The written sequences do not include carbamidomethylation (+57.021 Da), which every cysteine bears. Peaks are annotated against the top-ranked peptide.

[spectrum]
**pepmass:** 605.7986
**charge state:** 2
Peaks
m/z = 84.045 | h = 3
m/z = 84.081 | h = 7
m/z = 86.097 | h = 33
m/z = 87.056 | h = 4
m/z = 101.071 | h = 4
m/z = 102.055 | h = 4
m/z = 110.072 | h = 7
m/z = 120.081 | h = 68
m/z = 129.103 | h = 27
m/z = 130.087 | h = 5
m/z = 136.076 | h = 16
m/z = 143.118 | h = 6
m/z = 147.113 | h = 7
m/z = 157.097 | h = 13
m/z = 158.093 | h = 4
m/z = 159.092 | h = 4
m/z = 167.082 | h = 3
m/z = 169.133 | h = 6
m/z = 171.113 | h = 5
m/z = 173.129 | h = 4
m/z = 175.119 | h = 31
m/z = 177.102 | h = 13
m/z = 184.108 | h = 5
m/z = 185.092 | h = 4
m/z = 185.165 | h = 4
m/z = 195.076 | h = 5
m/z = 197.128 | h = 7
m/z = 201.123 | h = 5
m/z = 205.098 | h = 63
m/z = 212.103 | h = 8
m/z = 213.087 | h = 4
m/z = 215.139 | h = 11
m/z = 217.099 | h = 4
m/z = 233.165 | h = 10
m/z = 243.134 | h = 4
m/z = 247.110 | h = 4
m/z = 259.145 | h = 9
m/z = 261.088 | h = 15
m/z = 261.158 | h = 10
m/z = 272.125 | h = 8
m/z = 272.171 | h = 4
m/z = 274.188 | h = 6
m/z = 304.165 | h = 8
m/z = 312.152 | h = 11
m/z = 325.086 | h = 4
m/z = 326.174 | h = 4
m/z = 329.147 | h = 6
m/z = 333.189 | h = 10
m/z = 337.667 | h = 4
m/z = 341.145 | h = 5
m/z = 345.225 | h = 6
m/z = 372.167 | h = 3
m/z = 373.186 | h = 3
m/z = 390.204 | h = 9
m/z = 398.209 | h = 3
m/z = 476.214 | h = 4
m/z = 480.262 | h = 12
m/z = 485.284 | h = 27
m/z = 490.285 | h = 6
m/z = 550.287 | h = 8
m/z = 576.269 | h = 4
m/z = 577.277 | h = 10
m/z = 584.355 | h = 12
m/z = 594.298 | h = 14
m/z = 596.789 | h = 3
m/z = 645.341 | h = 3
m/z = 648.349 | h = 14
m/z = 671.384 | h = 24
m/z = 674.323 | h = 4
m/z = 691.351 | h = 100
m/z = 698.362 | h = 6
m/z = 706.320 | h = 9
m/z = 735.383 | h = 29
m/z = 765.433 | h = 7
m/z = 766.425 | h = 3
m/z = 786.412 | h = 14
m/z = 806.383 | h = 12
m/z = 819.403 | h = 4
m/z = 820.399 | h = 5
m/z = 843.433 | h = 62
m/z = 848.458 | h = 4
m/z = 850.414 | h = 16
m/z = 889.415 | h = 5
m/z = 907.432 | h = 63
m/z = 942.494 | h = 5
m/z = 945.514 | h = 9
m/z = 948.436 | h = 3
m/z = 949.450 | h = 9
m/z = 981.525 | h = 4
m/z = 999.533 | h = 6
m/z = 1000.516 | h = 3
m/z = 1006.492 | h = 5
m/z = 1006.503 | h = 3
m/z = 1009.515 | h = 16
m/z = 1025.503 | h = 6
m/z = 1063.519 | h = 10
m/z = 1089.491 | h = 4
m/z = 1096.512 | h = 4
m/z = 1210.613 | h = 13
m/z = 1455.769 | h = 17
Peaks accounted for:
immonium F	120.081
y1-NH3	158.093
y1	175.119
a2	177.102
b2	205.098
internal VGD	272.125
y2	274.188
b3	304.165
internal GVGD	329.147
y3	345.225
b5	476.214
y5-CH4SO	485.284
y6-CH4SO	584.355
prec-H2O²⁺	596.789
y6	648.349
y7-CH4SO	671.384
y7	735.383
y8-CH4SO	786.412
y9-CH4SO	843.433
y8	850.414
y9-H2O	889.415
y9	907.432
y10	1006.503
y11	1063.519
Proposed peptides: {"FGVGDSVGM[Oxidation]AVR": "high, 99%"}
Formula: C51H83N15O17S | Error: +1.2 ppm

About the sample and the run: Organism of origin: Sordaria macrospora. The digest was prepared with trypsin. What were the spectra measured on? Q Exactive HF. Processing: isotope clusters collapsed and converted to charge 1; other peaks left as measured.